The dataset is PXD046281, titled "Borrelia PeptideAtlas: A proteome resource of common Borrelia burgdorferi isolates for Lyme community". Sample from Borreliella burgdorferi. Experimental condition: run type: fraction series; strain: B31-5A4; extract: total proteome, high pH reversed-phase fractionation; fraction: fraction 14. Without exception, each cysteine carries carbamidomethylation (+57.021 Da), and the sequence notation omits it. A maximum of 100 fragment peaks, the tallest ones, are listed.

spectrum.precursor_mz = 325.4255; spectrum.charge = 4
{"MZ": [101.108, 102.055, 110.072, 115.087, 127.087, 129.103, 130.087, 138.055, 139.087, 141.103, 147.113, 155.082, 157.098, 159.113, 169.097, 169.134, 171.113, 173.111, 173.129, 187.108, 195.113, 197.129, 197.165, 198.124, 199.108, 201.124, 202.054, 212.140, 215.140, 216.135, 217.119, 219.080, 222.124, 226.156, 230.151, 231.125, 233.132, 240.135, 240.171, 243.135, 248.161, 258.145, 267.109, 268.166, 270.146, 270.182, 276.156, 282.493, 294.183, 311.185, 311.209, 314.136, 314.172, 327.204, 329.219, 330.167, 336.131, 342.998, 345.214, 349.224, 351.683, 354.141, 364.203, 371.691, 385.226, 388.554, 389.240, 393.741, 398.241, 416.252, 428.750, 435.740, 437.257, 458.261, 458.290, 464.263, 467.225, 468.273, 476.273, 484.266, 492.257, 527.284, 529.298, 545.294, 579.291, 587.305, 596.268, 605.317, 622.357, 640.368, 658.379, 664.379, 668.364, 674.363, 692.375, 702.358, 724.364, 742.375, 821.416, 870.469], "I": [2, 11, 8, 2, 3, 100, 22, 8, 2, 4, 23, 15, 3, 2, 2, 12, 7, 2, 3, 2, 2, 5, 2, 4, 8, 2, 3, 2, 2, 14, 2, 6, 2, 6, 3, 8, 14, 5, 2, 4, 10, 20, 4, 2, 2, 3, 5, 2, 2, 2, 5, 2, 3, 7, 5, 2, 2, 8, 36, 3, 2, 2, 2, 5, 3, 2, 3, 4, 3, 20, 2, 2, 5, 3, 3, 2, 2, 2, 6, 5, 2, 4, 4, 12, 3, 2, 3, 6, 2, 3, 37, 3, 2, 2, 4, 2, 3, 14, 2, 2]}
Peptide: AM[Oxidation]IPKHESLEK
Certainty: near certain, 99%
Other candidates: -
Elemental formula: C56H95N15O18S | Precursor error: +2.2 ppm | Intensity explained: 44% | Observed mass: 1297.673 Da | Residues the ladder does not order: A1-M2
Identified fragments:
mz,ion
101.108,immonium K
102.055,immonium E
110.072,immonium H
129.103,y1-H2O
130.087,y1-NH3
147.113,y1
155.082,b2-CH4SO
219.080,b2
258.145,y2-H2O
268.166,b3-CH4SO
276.156,y2
330.167,internal-ESL
336.131,internal-HES-H2O
354.141,internal-HES
371.691,y6(2+)
389.240,y3
435.740,y7(2+)
458.261,y4-H2O
467.225,internal-HESL
476.273,y4
484.266,y8(2+)
492.257,internal-PKHE
579.291,internal-PKHES
587.305,y5-H2O
605.317,y5
692.375,internal-PKHESL
724.364,y6-H2O
742.375,y6
870.469,y7